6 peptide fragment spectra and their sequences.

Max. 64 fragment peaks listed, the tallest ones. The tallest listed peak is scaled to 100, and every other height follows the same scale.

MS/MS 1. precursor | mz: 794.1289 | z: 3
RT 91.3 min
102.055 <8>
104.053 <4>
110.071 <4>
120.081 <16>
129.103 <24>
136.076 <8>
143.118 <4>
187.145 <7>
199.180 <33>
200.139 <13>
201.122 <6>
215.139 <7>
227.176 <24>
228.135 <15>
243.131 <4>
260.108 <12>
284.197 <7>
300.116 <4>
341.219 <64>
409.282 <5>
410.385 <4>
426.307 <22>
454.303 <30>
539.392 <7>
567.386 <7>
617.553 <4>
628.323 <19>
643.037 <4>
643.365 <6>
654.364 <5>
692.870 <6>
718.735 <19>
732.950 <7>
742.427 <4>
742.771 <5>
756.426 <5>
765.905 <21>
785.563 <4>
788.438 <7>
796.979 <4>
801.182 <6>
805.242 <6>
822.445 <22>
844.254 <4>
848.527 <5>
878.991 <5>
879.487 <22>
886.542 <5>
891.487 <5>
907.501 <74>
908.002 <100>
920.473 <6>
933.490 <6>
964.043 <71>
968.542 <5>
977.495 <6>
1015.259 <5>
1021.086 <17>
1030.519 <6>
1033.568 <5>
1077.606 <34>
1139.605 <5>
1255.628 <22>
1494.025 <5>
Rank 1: LLNILGLIFKGPAASTQEKNPR
How sure: high, 90%
Alternatives: n/a
Fragment annotation: [(102.055, "E immonium"), (120.081, "F immonium"), (199.180, "a2"), (200.139, "int(LN-CO)"), (227.176, "b2"), (228.135, "int(LN)"), (284.197, "int(ILG)"), (341.219, "b3"), (426.307, "a4"), (454.303, "b4"), (539.392, "a5"), (567.386, "b5"), (628.323, "y12^2+"), (718.735, "y20^3+"), (765.905, "y14^2+"), (796.979, "b16-NH3^2+"), (822.445, "y15^2+"), (878.991, "y16^2+"), (907.501, "y17^2+"), (908.002, "y17^2+ 13C"), (964.043, "y18^2+"), (1030.519, "y9"), (1077.606, "y20^2+")]

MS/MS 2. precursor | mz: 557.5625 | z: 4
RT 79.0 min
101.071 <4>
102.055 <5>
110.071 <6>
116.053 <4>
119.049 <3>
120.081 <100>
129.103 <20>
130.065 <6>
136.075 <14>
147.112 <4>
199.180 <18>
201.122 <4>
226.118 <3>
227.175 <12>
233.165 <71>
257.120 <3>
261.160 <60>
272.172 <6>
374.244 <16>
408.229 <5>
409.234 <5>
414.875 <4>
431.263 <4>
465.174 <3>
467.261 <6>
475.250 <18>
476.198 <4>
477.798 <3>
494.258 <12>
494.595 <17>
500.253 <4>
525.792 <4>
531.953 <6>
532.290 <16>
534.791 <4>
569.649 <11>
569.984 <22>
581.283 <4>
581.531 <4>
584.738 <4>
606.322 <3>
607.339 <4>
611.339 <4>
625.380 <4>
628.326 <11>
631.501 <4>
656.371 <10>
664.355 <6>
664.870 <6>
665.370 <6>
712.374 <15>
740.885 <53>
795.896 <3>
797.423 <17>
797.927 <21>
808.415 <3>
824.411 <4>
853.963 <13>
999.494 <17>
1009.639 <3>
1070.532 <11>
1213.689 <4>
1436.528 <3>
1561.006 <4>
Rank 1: FLFLLLGPAGKAPQYHEIGR
How sure: high, 90%
Alternatives: n/a
Fragment annotation: [(101.071, "Q immonium"), (102.055, "E immonium"), (110.071, "H immonium"), (120.081, "F immonium"), (136.075, "Y immonium"), (199.180, "int(LL-CO)"), (226.118, "int(PQ)"), (227.175, "int(LL)"), (233.165, "a2"), (261.160, "b2"), (374.244, "int(LFL)"), (408.229, "b3"), (475.250, "y13^3+"), (494.258, "y14^3+"), (494.595, "y14^3+ 13C"), (500.253, "y8^2+"), (531.953, "y15^3+"), (569.649, "y16^3+"), (569.984, "y16^3+ 13C"), (607.339, "y17^3+"), (628.326, "y11^2+"), (656.371, "y18^3+"), (712.374, "y13^2+"), (740.885, "y14^2+"), (797.423, "y15^2+"), (797.927, "y15^2+ 13C"), (853.963, "y16^2+"), (999.494, "y8"), (1070.532, "y9")]

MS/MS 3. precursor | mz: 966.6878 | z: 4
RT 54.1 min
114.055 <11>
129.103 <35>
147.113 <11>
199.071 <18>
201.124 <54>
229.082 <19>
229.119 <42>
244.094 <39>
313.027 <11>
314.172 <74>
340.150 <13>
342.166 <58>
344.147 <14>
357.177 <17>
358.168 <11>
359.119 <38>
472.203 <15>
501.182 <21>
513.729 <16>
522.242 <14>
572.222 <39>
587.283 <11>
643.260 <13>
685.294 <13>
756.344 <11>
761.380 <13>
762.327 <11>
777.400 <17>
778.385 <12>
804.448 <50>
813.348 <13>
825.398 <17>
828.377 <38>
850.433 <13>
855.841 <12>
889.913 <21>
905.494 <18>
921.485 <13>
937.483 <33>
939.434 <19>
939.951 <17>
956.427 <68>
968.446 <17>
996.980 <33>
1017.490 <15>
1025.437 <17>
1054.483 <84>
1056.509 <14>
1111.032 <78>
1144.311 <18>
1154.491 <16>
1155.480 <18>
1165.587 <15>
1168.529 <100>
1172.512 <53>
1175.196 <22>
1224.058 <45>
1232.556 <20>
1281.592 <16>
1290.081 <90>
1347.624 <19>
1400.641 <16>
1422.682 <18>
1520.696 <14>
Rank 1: (ac)-ADIDNKEQSELDQDLDDVEEVEEEETGEETKLK
How sure: very high, 99%
Alternatives: n/a
Fragment annotation: [(114.055, "b1"), (129.103, "y1-H2O"), (147.113, "y1"), (201.124, "int(DI-CO)"), (229.082, "b2"), (229.119, "int(DI)"), (244.094, "int(DQ)"), (314.172, "a3"), (342.166, "b3"), (344.147, "int(DID)"), (357.177, "int(LDQ)"), (359.119, "int(DQD)"), (472.203, "int(LDQD)"), (513.729, "b9-NH3^2+"), (522.242, "b9^2+"), (804.448, "y7"), (813.348, "b14-H2O^2+"), (825.398, "y14^2+"), (828.377, "b7"), (889.913, "y15^2+"), (905.494, "y8"), (939.434, "y16^2+"), (956.427, "b8"), (996.980, "y17^2+"), (1017.490, "y9-NH3"), (1025.437, "b9-H2O"), (1054.483, "y18^2+"), (1111.032, "y19^2+"), (1154.491, "b10-H2O"), (1155.480, "b10-NH3"), (1168.529, "y20^2+"), (1172.512, "b10"), (1224.058, "y21-NH3^2+"), (1232.556, "y21^2+"), (1290.081, "y22^2+"), (1400.641, "b12")]

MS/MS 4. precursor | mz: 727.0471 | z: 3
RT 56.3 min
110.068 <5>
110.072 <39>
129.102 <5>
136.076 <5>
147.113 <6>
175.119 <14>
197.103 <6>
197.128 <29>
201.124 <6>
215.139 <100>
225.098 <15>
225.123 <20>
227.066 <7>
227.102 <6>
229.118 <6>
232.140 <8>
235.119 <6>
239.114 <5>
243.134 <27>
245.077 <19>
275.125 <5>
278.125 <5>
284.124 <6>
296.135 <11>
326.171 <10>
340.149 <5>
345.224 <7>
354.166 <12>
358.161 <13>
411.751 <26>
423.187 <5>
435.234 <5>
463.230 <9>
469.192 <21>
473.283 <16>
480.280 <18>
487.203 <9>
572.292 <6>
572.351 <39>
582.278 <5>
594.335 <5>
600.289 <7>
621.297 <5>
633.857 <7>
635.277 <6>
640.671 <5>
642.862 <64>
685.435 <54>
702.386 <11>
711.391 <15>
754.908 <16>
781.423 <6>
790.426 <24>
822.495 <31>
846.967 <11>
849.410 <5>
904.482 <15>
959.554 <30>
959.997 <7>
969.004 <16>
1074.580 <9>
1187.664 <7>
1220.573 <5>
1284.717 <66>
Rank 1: ELEDLASHPLDHHLVQLGR
How sure: very high, 99%
Alternatives: n/a
Fragment annotation: [(110.072, "H immonium"), (175.119, "y1"), (197.103, "int(SH-CO)"), (201.124, "int(DL-CO)"), (215.139, "a2"), (225.098, "int(SH)"), (225.123, "b2-H2O"), (227.066, "int(ED-H2O)"), (229.118, "int(DL)"), (232.140, "y2"), (235.119, "int(HP)"), (243.134, "b2"), (245.077, "int(ED)"), (275.125, "int(HH)"), (278.125, "int(ASH-H2O)"), (296.135, "int(ASH)"), (326.171, "int(PLD)"), (340.149, "int(LED-H2O)"), (345.224, "y3"), (354.166, "b3-H2O"), (358.161, "int(LED)"), (411.751, "y7^2+"), (435.234, "int(SHPL)"), (463.230, "int(HPLD)"), (469.192, "b4-H2O"), (473.283, "y4"), (480.280, "y8^2+"), (487.203, "b4"), (572.292, "a5"), (572.351, "y5"), (582.278, "b5-H2O"), (594.335, "y10^2+"), (600.289, "b5"), (633.857, "y11-H2O^2+"), (642.862, "y11^2+"), (685.435, "y6"), (702.386, "y12-H2O^2+"), (711.391, "y12^2+"), (754.908, "y13^2+"), (781.423, "y14-H2O^2+"), (790.426, "y14^2+"), (822.495, "y7"), (846.967, "y15^2+"), (904.482, "y16^2+"), (959.554, "y8"), (959.997, "y17-H2O^2+"), (969.004, "y17^2+"), (1074.580, "y9"), (1187.664, "y10"), (1220.573, "b11"), (1284.717, "y11")]

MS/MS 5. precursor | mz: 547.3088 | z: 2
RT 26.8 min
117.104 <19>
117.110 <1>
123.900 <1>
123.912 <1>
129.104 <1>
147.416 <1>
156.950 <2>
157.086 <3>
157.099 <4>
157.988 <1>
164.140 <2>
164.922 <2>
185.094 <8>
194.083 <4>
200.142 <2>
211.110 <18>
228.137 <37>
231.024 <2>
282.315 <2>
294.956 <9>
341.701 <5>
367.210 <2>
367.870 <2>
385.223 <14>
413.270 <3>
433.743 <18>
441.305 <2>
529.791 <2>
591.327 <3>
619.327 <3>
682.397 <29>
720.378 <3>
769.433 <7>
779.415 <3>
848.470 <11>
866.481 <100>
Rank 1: VQPSPTVHTK
How sure: high, 90%
Alternatives: n/a
Fragment annotation: [(129.104, "y1-H2O"), (157.099, "int(PS-CO)"), (185.094, "int(PS)"), (200.142, "a2"), (211.110, "b2-NH3"), (228.137, "b2"), (341.701, "y6^2+"), (367.210, "y3-H2O"), (385.223, "y3"), (433.743, "y8^2+"), (619.327, "int(PSPTVH)"), (682.397, "y6"), (769.433, "y7"), (848.470, "y8-H2O"), (866.481, "y8")]

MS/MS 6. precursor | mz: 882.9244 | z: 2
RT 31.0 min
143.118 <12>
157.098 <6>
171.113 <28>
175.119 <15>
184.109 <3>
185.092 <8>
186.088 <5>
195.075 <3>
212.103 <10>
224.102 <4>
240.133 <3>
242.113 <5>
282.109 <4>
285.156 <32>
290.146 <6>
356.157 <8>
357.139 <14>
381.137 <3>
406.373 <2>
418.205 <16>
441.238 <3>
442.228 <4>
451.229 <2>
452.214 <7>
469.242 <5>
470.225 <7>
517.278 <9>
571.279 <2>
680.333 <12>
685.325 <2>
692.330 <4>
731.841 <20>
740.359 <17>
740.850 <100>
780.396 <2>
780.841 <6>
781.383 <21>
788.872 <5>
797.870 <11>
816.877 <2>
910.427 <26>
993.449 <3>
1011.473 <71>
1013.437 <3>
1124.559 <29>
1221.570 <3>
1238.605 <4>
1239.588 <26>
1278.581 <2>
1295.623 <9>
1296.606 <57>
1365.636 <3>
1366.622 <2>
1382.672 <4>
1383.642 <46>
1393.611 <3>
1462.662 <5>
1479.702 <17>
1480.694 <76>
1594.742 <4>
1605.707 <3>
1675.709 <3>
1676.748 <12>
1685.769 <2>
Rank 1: VANPSGN(deam)LTETYVQDR
How sure: very high, 99%
Alternatives: n/a
Fragment annotation: [(143.118, "a2"), (157.098, "int(PS-CO)"), (171.113, "b2"), (175.119, "y1"), (184.109, "int(NP-CO)"), (185.092, "int(PS)"), (186.088, "int(AN)"), (212.103, "int(NP)"), (224.102, "int(PSG-H2O)"), (242.113, "int(PSG)"), (285.156, "b3"), (290.146, "y2"), (356.157, "int(NPSG)"), (357.139, "int(PSGN(deam))"), (418.205, "y3"), (451.229, "b5-H2O"), (452.214, "b5-NH3"), (469.242, "b5"), (470.225, "int(PSGN(deam)L)"), (517.278, "y4"), (680.333, "y5"), (692.330, "y12^2+"), (731.841, "y13-H2O^2+"), (740.850, "y13^2+"), (781.383, "y6"), (788.872, "y14-H2O^2+"), (797.870, "y14^2+"), (910.427, "y7"), (1011.473, "y8"), (1124.559, "y9"), (1221.570, "y10-H2O"), (1239.588, "y10"), (1296.606, "y11"), (1365.636, "y12-H2O"), (1366.622, "y12-NH3"), (1383.642, "y12"), (1480.694, "y13"), (1594.742, "y14")]

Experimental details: The specimen is from Homo sapiens. Protease: trypsin. Ion dissociation was performed by HCD.